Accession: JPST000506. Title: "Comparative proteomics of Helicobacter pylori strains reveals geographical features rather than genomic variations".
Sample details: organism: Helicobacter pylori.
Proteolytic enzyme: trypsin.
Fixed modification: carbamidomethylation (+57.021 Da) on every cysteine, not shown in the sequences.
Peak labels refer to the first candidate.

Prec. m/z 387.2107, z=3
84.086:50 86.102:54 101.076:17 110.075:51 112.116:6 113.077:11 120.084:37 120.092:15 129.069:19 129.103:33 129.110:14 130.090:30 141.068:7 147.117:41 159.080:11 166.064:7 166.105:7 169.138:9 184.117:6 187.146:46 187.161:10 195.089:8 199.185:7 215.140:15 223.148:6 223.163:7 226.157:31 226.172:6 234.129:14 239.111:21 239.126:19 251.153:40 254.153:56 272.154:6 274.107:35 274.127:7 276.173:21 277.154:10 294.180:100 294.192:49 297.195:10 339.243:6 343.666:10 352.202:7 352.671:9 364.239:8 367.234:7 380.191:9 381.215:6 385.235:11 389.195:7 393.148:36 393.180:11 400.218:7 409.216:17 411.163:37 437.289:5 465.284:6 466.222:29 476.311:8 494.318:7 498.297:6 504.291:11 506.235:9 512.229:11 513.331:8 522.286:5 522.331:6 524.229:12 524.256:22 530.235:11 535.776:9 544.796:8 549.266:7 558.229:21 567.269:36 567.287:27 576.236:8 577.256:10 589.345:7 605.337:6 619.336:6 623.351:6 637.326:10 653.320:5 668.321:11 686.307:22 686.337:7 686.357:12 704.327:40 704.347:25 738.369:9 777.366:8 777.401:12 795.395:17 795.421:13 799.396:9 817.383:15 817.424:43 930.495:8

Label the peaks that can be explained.
294.180 -> y(2) | 409.216 -> y(3) | 466.222 -> y(4) | 567.269 -> y(5) | 704.327 -> y(6) | 352.671 -> y(6)^2 | 817.424 -> y(7) | 930.495 -> y(8) | 544.796 -> y(10)^2 | 129.103 -> y(1)-H2O | 277.154 -> y(2)-NH3 | 549.266 -> y(5)-H2O | 686.337 -> y(6)-H2O | 343.666 -> y(6)-H2O^2 | 799.396 -> y(7)-H2O | 535.776 -> y(10)-H2O^2 | 411.163 -> internal HTGD | 465.284 -> internal TIIH

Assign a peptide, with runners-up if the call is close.
AGTIIHTGDFK, probability 99%

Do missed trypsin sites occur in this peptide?
There are none.

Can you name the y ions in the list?
y2, y3, y4, y5, y6, y7, y8 and y10.